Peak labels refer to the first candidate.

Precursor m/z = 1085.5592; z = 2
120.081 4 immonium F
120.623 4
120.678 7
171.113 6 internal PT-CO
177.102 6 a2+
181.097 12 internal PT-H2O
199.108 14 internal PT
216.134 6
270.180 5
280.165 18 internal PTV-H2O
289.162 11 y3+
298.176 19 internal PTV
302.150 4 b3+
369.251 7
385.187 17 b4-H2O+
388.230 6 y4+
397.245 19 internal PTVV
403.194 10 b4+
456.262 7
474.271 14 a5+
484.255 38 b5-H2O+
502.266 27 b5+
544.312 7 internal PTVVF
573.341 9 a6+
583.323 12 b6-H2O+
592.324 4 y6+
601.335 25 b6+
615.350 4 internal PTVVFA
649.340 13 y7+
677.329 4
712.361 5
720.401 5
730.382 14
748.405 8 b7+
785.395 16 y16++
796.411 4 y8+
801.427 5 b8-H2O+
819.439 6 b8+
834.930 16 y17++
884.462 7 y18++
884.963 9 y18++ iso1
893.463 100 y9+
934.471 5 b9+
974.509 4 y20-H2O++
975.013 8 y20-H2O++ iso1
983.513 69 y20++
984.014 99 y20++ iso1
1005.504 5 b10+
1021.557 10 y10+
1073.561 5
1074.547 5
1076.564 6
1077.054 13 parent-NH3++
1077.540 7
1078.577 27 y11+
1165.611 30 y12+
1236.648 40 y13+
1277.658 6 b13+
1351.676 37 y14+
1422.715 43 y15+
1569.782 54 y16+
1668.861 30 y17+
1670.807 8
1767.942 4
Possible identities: {"GFPTVVFADASGKPFGGFVGGR": 0.99}
Mods: none; Elemental formula: C102H148N26O27; Theoretical neutral mass: 2169.1007 Da; Cleavages seen: 17 of 21; Taxon: Akkermansia muciniphila; Measured neutral mass: 2169.104 Da

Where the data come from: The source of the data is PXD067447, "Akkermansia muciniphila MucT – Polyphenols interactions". organism=Akkermansia muciniphila ATCC BAA-835. Sample conditions: strain: MucT (ATCC BAA-835); material: cells; medium: basal medium; treatment: vehicle control; time: 12 h. Proteolysis was carried out with trypsin. Tandem mass spectra were obtained on Orbitrap Exploris 480 by means of HCD fragmentation.